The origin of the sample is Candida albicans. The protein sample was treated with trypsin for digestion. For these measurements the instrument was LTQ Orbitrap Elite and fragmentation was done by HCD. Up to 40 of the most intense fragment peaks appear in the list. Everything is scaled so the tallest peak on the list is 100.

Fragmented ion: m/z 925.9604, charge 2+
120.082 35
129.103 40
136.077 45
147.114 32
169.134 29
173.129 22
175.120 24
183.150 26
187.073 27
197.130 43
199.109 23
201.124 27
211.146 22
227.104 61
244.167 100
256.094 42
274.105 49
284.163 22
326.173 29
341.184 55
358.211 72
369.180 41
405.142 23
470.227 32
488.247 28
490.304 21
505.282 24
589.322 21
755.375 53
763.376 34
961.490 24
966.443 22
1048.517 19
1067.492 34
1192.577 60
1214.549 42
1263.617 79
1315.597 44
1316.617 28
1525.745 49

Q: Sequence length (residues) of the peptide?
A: 16 residues.

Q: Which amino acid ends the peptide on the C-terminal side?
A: R, arginine.

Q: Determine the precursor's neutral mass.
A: Computed: 1849.906 Da. Method: (m/z − 1.00728) × 2.

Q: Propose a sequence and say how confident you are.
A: VPEPLTFTNC[Carbamidomethyl]SDLTTR (confident)

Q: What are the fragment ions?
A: 120.08 is imm. F, 169.13 is a2+, 175.12 is y1+, 197.13 is b2+, 326.17 is b3+, 490.30 is y4+, 763.38 is y13++, 966.44 is y8+, 1067.49 is y9+, 1214.55 is y10+, 1315.60 is y11+, 1525.75 is y13+

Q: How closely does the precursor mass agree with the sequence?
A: Error +9.8 ppm vs. calculated m/z 925.9513.

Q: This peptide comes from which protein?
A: STAS domain-containing protein (CAALFM_C604550CA, Q59RH2), residues 589 to 604.

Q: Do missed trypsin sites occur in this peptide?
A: There are none.

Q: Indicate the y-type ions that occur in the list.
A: y1, y4, y8, y9, y10, y11 and y13.